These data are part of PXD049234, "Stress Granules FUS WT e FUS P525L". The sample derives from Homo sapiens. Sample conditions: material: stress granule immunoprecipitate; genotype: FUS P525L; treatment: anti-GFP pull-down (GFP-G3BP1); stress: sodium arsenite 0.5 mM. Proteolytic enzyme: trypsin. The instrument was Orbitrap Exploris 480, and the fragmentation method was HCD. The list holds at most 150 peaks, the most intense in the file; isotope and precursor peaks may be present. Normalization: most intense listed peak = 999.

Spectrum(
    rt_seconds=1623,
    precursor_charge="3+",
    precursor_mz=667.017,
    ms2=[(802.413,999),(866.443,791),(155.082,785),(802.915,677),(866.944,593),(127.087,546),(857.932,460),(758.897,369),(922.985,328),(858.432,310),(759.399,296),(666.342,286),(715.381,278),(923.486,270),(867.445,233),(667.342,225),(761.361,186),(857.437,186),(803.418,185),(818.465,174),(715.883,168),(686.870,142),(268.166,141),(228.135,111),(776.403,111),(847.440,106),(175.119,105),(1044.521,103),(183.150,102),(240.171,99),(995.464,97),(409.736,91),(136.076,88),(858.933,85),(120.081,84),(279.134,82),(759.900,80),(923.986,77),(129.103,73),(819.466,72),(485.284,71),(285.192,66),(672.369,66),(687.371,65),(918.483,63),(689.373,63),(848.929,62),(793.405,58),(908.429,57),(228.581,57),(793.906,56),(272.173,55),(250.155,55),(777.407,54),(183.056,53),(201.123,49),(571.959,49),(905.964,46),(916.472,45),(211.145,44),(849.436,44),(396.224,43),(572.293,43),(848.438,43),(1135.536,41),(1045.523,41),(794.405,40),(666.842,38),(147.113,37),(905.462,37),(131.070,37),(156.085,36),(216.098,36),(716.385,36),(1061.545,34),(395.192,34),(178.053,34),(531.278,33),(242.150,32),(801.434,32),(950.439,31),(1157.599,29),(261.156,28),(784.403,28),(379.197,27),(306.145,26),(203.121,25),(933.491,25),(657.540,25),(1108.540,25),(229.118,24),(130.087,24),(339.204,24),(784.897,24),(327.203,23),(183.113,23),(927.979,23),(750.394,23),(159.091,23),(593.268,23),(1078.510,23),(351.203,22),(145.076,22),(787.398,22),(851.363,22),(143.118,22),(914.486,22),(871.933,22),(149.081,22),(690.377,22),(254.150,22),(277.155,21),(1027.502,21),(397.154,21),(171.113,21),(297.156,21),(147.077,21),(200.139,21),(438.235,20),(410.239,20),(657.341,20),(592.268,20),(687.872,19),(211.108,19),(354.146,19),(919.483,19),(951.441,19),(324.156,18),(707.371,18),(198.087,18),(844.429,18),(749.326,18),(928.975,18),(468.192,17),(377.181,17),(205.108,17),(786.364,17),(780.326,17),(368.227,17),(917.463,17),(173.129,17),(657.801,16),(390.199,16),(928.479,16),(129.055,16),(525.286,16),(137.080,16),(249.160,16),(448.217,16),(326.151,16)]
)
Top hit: GPIQSSGPTIQDYLNRPR
Posterior probability: 0.90
Other candidates: nothing close
PTMs: none; Elemental formula: C86H139N27O28; Explained intensity: 74%; Cleavages seen: 11 of 17; Order taken from the database: G1-P2, P8-I10, Y13-R16
Labelled peaks: a_2 127.087, Y immonium 136.076, Y immonium+i 137.080, b_2 155.082, b_2+i 156.085, y_1 175.119, PI-CO internal 183.150, QS-H2O internal 198.087, LN-CO internal 200.139, PI internal 211.145, QS internal 216.098, LN internal 228.135, a_3 240.171, IQ internal 242.150, YL-CO internal 249.160, b_3-H2O 250.155, b_3 268.166, y_2 272.173, YL internal 277.155, PIQ internal 339.204, a_4 368.227, b_4-NH3 379.197, b_4 396.224, y_6^2 409.736, y_6^2+i 410.239, y_4-NH3 525.286, y_8^2 531.278, y_11^2 686.870, y_11^2+i 687.371, y_11^2+2i 687.872, y_12^2 715.381, y_12^2+i 715.883, y_12^2+2i 716.385, y_13^2 758.897, y_13^2+i 759.399, y_13^2+2i 759.900, y_14-H2O^2 793.405, y_14-H2O^2+i 793.906, y_14-H2O^2+2i 794.405, y_6-NH3 801.434, y_14^2 802.413, y_14^2+i 802.915, y_14^2+2i 803.418, y_6 818.465, y_6+i 819.466, y_15-H2O^2 857.437, y_15-NH3^2 857.932, y_15-NH3^2+i 858.432, y_15-NH3^2+2i 858.933, y_15^2 866.443, y_15^2+i 866.944, y_15^2+2i 867.445, y_7-NH3 916.472, y_16^2 922.985, y_16^2+i 923.486, y_16^2+2i 923.986, y_7 933.491, y_8-NH3 1044.521, y_8-NH3+i 1045.523, y_8 1061.545, y_9-NH3 1157.599